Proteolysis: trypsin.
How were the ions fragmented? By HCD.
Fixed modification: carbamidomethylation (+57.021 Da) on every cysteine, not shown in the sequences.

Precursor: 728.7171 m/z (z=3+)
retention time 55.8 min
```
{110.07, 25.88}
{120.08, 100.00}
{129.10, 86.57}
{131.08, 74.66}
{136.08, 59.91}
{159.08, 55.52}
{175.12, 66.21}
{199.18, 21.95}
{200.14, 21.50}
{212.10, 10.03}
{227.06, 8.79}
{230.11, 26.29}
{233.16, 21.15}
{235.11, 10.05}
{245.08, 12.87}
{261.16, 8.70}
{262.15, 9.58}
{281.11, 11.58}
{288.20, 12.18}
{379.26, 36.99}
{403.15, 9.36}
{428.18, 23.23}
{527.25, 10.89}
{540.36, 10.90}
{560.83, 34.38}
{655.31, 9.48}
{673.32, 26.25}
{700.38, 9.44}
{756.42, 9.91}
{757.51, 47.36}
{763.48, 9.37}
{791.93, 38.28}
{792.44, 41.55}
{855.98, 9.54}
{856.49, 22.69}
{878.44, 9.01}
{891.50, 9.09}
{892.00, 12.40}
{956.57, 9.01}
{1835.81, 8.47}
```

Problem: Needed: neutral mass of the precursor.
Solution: 2183.129 Da [(m/z − 1.00728) × 3].

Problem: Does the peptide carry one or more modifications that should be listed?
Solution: No, there is none to report.

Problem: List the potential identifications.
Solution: {"SAEDAKAIYDFTDTVIRIR": 0.99}

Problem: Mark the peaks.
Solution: 175.12: y1+, 288.20: y2+, 757.51: y6+, 379.26: y6++, 560.83: y9++, 756.42: y12++, 791.93: y13++, 855.98: y14++, 891.50: y15++, 159.08: b2+, 403.15: b4+, 673.32: b7+, 540.36: y4-NH3+, 956.57: y8-NH3+, 655.31: b7-H2O+, 131.08: a2+, 200.14: int(AK), 227.06: int(ED-H2O), 245.08: int(ED), 120.08: immonium F, 136.08: immonium Y, 792.44: y13++ iso1, 892.00: y15++ iso1